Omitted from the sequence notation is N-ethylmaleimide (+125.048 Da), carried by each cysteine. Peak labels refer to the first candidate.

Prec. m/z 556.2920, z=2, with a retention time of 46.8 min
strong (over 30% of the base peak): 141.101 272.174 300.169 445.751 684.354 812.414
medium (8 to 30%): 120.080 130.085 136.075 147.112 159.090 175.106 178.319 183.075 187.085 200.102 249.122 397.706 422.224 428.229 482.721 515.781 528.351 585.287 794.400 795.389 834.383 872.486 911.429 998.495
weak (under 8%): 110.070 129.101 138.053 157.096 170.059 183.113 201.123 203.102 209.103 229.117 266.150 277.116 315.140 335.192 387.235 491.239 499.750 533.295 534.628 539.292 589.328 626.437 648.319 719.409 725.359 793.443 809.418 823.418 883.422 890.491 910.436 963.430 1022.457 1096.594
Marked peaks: 147.112 y1 +K, 335.192 y3 +TS, 422.224 y4 +S, 585.287 y5 +Y, 684.354 y6 +V, 812.414 y7 +Q, 998.495 y8 +W, 499.750 y8²⁺, 300.169 b2 +LW, 428.229 b3 +Q, 129.101 y1-H2O, 130.085 y1-NH3, 203.102 y4-NH3²⁺, 794.400 y7-H2O, 795.389 y7-NH3, 397.706 y7-H2O²⁺, 491.239 y8-NH3²⁺, 272.174 a2, 136.075 immonium Y, 159.090 immonium W
Best candidate: LWQVYSTSK - 0.99
Modifications: none
Calculated monoisotopic mass: 1110.5710 Da
Share of listed intensity explained: 50%
Cleavages seen: 7 of 8
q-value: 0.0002
Residues the ladder does not order: T7-S8

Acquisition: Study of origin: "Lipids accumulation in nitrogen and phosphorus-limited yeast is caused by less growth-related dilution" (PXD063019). The study's record names Yarrowia lipolytica and Rhodotorula toruloides. Sample conditions: strain: IFO0880; material: cells; method: label-free data-dependent acquisition, Orbitrap Fusion Lumos. Peptides were produced with trypsin as the protease. Tandem mass spectra were obtained by HCD.